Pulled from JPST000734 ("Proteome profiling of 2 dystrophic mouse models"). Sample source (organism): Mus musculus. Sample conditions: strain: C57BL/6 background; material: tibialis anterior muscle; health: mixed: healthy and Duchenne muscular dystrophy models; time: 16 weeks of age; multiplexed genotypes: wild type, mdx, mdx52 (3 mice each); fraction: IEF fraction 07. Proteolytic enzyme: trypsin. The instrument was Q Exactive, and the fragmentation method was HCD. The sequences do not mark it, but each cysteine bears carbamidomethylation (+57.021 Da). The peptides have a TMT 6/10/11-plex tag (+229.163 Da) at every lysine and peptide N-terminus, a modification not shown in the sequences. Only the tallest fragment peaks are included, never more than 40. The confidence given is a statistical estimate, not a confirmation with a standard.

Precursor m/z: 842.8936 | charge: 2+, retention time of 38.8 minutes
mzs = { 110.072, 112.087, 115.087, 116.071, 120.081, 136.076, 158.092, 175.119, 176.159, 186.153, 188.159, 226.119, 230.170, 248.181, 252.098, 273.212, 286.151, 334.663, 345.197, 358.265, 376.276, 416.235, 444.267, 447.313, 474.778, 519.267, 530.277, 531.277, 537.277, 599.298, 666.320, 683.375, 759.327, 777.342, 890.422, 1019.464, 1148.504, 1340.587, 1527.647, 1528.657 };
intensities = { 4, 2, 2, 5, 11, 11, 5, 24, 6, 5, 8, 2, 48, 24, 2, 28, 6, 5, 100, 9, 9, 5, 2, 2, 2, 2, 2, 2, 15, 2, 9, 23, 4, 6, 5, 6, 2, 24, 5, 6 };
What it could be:
#1 N[Deamidated]ANCSIEESFQR [very high]
Mods: deamidation on N1
Calculated monoisotopic mass: 1683.7725 Da
Matched intensity: 63%
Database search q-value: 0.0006
Organism: Mus musculus
Residues the ladder does not order: C4-S5, S9-Q11
Identified fragments: 112.087: Imm-R-NH3, 120.081: Imm-F, 158.092: y1-NH3, 175.119: y1, 230.170: cleaved tag, 286.151: y2-NH3, 345.197: b1, 416.235: b2, 519.267: y4-H2O, 530.277: b3, 537.277: y4, 666.320: y5, 759.327: b5-H2O, 777.342: b5, 890.422: b6, 1019.464: b7, 1148.504: b8, 1340.587: y11